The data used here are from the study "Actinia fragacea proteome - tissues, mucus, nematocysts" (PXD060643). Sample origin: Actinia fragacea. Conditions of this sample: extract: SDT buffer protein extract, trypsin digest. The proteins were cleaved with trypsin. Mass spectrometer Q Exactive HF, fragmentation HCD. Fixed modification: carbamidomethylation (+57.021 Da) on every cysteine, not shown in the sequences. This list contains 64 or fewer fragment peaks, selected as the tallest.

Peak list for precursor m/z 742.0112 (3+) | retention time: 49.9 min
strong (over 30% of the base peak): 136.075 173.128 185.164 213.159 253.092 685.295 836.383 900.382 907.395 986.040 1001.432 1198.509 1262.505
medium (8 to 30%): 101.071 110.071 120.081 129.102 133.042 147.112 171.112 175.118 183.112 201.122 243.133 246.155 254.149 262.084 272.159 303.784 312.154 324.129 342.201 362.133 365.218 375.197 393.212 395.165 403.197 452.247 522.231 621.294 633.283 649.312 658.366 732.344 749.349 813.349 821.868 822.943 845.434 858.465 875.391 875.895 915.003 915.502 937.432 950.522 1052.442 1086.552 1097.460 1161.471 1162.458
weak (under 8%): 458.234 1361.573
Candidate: VLESYGLTVTCTSQYM[Oxidation]EAR
Probability correct: 0.99
Modifications: oxidation on M16
Chemical formula: C94H150N24O34S2
Mass error: -3.1 ppm
Explained intensity: 55%
Cleavages seen: 14 of 18
Source protein: ZP domain-containing protein-like (LOC116286477, A0A6P8H8V9)
Protein positions: 43-61
Stretches of unproven order: V1-L2, S4-G6, L7-T8
Annotated peaks:
101.071: immonium Q
133.042: immonium C(cam)
136.075: immonium Y
175.118: y(1)
185.164: a(2)
213.159: b(2)
246.155: y(2)
254.149: GLT-H2O internal
272.159: GLT internal
342.201: b(3)
375.197: y(3)
458.234: y(4)-CH4SO
522.231: y(4)
621.294: y(5)-CH4SO
649.312: b(6)
685.295: y(5)
749.349: y(6)-CH4SO
813.349: y(6)
836.383: y(7)-CH4SO
845.434: b(8)-H2O
900.382: y(7)
937.432: y(8)-CH4SO
1001.432: y(8)
1097.460: y(9)-CH4SO
1161.471: y(9)
1198.509: y(10)-CH4SO
1262.505: y(10)
1361.573: y(11)